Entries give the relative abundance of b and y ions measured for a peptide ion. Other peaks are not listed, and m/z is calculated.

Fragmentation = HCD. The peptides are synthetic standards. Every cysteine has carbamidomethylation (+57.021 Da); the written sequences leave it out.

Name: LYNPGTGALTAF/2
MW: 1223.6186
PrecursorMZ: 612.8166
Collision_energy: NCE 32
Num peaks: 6
166.086 100 y1
237.123 30 y2
277.155 28 b2
391.198 14 b3
774.378 20 b8
834.436 9 y9

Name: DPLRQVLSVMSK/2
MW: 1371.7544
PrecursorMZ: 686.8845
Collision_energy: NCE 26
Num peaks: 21
147.113 3 y1
234.145 6 y2
365.185 4 y3
446.252 1 y8²⁺
455.261 1 b8²⁺
464.254 1 y4
504.795 1 b9²⁺
551.286 2 y5
570.316 1 b10²⁺
580.845 1 y10²⁺
613.832 1 b11²⁺
629.371 100 y11²⁺
664.370 2 y6
709.399 1 b6
763.438 1 y7
822.483 2 b7
891.497 1 y8
909.515 1 b8
1008.584 5 b9
1139.624 6 b10
1226.656 3 b11

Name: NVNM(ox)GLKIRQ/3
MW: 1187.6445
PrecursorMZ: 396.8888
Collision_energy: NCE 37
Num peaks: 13
147.076 33 y1
214.119 12 b2
272.682 13 y4²⁺
303.178 53 y2
329.224 7 y5²⁺
357.735 24 y6²⁺
416.262 100 y3
431.252 19 y7²⁺
488.274 11 y8²⁺
544.357 85 y4
657.441 20 y5
714.462 84 y6
861.497 3 y7

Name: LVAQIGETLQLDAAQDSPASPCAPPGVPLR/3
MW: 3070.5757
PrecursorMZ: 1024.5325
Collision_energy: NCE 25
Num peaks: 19
213.160 26 b2
284.197 13 b3
368.229 43 y7²⁺
385.256 86 y3
412.255 31 b4
525.340 23 b5
532.289 27 y10²⁺
575.805 24 y11²⁺
638.398 16 y6
659.850 36 y13²⁺
735.451 100 y7
806.488 17 y8
1053.594 13 b10
1063.572 93 y10
1150.604 28 y11
1166.678 15 b11
1318.694 64 y13
1352.742 12 b13
1405.726 16 y14

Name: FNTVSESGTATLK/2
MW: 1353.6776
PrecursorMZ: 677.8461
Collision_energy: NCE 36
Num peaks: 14
147.113 21 y1
260.197 17 y2
262.119 97 b2
361.245 29 y3
363.166 32 b3
432.282 18 y4
533.329 8 y5
590.351 18 y6
677.383 41 y7
806.425 20 y8
893.457 100 y9
992.526 23 y10
1093.573 19 y11
1207.616 2 y12

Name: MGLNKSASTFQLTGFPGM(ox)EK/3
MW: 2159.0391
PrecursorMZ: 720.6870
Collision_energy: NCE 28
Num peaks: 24
147.113 8 y1
189.069 8 b2
289.136 3 y5²⁺
302.153 7 b3
416.196 3 b4
480.212 6 y4
519.258 5 b10²⁺
544.291 6 b5
577.265 100 y5
583.287 21 b11²⁺
631.323 9 b6
639.829 11 b12²⁺
690.353 7 b13²⁺
702.360 23 b7
724.333 20 y6
781.355 67 y7
789.392 8 b8
792.398 3 b15²⁺
882.403 66 y8
890.440 28 b9
995.487 41 y9
1037.508 18 b10
1123.545 5 y10
1165.567 12 b11